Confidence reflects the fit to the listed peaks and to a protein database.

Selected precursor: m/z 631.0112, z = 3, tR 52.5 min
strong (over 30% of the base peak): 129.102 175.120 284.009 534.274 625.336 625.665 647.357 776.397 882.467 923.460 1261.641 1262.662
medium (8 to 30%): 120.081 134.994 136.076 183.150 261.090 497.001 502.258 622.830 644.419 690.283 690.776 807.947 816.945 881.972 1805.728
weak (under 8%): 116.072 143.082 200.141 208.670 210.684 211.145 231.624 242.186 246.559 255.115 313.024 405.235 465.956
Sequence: KMEIKPLQFEIMIDR
Conf.: firm
Alternatives: none in contention
PTMs: none; Chemical formula: C85H143N21O23S2; Calculated mass: 1890.0107 Da; Error: +0.6 ppm; Backbone bonds with an ion: 7 of 14; Measured neutral mass: 1890.012 Da
Explained peaks: immonium F at 120.081, y1+ at 175.120, y4+ at 534.274, b10++ at 622.830, precursor-NH3+++ at 625.336, precursor-NH3+++ iso1 at 625.665, y5+ at 647.357, y6+ at 776.397, y13-NH3++ at 807.947, y14++ at 881.972, y7+ at 923.460, y10+ at 1261.641

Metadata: The sample was taken from Homo sapiens. Cleavage enzyme: trypsin. Spectra were acquired by HCD fragmentation.